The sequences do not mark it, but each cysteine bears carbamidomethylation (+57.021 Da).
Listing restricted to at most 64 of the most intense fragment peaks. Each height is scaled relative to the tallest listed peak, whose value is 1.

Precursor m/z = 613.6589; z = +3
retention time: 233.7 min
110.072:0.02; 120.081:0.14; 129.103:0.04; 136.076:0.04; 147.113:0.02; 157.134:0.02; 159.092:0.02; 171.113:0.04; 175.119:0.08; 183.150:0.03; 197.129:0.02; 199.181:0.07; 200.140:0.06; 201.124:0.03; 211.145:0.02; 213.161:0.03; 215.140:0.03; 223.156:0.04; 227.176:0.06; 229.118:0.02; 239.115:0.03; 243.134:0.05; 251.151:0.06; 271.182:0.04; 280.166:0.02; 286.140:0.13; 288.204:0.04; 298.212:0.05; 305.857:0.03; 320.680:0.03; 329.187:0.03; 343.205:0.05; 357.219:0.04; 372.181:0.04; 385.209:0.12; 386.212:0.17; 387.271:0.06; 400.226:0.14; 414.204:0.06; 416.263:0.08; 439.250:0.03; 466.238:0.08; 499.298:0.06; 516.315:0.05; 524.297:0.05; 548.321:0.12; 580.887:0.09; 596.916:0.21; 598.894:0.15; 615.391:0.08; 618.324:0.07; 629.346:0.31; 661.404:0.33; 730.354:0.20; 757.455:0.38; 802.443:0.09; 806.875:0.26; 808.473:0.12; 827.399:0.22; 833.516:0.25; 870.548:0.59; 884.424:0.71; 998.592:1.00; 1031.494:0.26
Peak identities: 175.12: y1, 466.24: y3, 730.35: y5, 827.40: y6, 414.20: y6²⁺, 884.42: y7, 1031.49: y8, 251.15: b2, 548.32: b5, 661.40: b6, 808.47: b7, 223.16: a2, 110.07: Imm-H, 120.08: Imm-F, 136.08: Imm-Y
Best candidate: HLPSLIFFGPTYYQR
Match probability: 99%
PTMs: none
Mass error: +1.8 ppm
Explained intensity: 32%
Bond coverage: 9 of 14
Taxon: Toxoplasma gondii
Measured neutral mass: 1837.955 Da

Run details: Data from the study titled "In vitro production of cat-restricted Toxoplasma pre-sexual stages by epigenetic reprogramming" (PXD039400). The study's record names Homo sapiens and Toxoplasma gondii RH. The proteins were cleaved with trypsin. These spectra were measured on Q Exactive HF.